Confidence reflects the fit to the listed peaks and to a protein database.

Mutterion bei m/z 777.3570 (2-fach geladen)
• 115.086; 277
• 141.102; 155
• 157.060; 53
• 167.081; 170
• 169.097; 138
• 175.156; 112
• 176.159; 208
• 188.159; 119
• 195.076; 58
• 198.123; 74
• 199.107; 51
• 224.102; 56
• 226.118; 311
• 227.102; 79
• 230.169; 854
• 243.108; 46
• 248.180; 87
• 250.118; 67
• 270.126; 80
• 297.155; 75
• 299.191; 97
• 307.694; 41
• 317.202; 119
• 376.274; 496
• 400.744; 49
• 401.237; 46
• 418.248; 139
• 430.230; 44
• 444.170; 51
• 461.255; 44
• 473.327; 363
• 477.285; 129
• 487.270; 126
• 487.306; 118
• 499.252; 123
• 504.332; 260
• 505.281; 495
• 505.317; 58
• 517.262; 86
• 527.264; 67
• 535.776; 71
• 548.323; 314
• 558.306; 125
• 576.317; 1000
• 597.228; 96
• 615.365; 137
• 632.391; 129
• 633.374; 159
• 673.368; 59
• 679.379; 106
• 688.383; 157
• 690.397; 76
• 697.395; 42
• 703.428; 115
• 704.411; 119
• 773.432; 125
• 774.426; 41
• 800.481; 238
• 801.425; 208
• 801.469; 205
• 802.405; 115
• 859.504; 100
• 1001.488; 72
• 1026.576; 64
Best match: [TMT6plex]-SMS[Phospho]PTST[Phospho]PK[TMT6plex] [very low, 30%]; [TMT6plex]-S[Phospho]MS[Phospho]PTSTPK[TMT6plex] [very low, 25%]; [TMT6plex]-S[Phospho]MSPTST[Phospho]PK[TMT6plex] [very low, 10%]; [TMT6plex]-SMSPTS[Phospho]T[Phospho]PK[TMT6plex] [very low, 5%]
Fragment annotation, taking the likeliest candidate:
• 115.086; 277 none
• 141.102; 155 none
• 157.060; 53 none
• 167.081; 170 none
• 169.097; 138 none
• 175.156; 112 none
• 176.159; 208 none
• 188.159; 119 none
• 195.076; 58 none
• 198.123; 74 none
• 199.107; 51 none
• 224.102; 56 none
• 226.118; 311 none
• 227.102; 79 none
• 230.169; 854 cleaved tag
• 243.108; 46 none
• 248.180; 87 none
• 250.118; 67 none
• 270.126; 80 none
• 297.155; 75 none
• 299.191; 97 none
• 307.694; 41 none
• 317.202; 119 b1
• 376.274; 496 y1
• 400.744; 49 none
• 401.237; 46 none
• 418.248; 139 none
• 430.230; 44 b2-18
• 444.170; 51 none
• 461.255; 44 none
• 473.327; 363 y2
• 477.285; 129 none
• 487.270; 126 none
• 487.306; 118 none
• 499.252; 123 none
• 504.332; 260 none
• 505.281; 495 none
• 505.317; 58 none
• 517.262; 86 b3-98
• 527.264; 67 none
• 535.776; 71 none
• 548.323; 314 none
• 558.306; 125 none
• 576.317; 1000 none
• 597.228; 96 b3-18
• 615.365; 137 none
• 632.391; 129 none
• 633.374; 159 none
• 673.368; 59 none
• 679.379; 106 none
• 688.383; 157 none
• 690.397; 76 none
• 697.395; 42 none
• 703.428; 115 none
• 704.411; 119 none
• 773.432; 125 none
• 774.426; 41 none
• 800.481; 238 none
• 801.425; 208 none
• 801.469; 205 none
• 802.405; 115 b6-98
• 859.504; 100 none
• 1001.488; 72 none
• 1026.576; 64 none

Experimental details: Organism of origin: Homo sapiens. Sample conditions: strain: KKU-213; material: biliary tract cancer cells; extract: IMAC phosphopeptide enrichment. Proteolysis: trypsin. Instrument = Q Exactive.